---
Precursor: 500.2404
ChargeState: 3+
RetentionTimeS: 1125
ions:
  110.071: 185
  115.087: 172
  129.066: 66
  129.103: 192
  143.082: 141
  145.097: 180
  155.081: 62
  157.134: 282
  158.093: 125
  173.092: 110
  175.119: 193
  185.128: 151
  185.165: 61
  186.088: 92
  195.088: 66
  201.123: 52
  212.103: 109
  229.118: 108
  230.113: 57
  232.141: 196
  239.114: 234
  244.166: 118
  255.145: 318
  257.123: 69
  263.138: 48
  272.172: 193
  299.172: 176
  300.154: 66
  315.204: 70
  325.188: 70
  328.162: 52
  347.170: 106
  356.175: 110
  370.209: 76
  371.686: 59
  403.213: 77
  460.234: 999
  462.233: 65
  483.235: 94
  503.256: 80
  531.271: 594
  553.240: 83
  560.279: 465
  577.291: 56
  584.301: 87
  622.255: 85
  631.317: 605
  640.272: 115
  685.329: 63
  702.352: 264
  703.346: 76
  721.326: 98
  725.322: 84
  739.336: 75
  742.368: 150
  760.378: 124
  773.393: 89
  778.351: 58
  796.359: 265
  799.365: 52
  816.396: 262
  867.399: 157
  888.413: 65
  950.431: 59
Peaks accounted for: {"y1": 175.119, "y2": 272.172, "y3": 403.213, "y4": 460.234, "y5": 531.271, "y8": 760.378, "b2": 143.082, "b6": 553.240, "b7": 640.272, "b8": 739.336, "b9": 796.359, "b10": 867.399, "y1-NH3": 158.093, "y2-NH3": 255.145, "y8-H2O": 742.368, "y8-H2O++": 371.686, "b7-H2O": 622.255, "b8-H2O": 721.326, "b9-H2O": 778.351, "b11-H2O": 950.431, "a2": 115.087, "int. GA": 129.066, "int. AT-CO": 145.097, "int. AT-H2O": 155.081, "int. AT": 173.092, "int. GH": 195.088, "int. ATG-H2O": 212.103, "int. ATG": 230.113, "H immonium": 110.071}
Candidate peptides:
#1 AATGHDSVGATAGMPR - 99%
Mods: none | Elemental formula: C60H99N21O22S | Intensity explained: 51% | Organism: Frankia alni | Measured neutral mass: 1497.699 Da

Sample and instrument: The specimen is from Frankia alni ACN14a. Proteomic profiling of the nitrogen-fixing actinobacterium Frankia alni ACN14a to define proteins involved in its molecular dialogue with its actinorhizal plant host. Experimental condition: strain: ACN14a. Digestion protease: trypsin. MS instrument: Q Exactive.